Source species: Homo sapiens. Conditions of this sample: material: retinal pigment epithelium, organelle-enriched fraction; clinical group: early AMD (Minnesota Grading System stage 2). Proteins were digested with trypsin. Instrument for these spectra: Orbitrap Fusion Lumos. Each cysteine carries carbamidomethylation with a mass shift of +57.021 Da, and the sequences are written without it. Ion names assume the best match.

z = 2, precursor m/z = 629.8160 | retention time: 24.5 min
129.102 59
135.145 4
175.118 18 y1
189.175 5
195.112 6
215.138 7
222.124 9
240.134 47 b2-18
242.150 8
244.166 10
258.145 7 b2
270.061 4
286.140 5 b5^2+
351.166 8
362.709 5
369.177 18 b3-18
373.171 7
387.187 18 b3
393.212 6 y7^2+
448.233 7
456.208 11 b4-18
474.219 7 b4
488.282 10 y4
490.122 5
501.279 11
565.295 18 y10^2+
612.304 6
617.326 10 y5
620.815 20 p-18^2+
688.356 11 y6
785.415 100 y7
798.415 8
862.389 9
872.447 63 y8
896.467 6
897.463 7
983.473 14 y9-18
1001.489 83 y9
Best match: EKESPAELAER (secure, 99%)
Modifications: none | Chemical formula: C52H87N15O21 | Explained intensity: 71% | Bond coverage: 8 of 10 | Organism: Homo sapiens | Precursor neutral mass: 1257.617 Da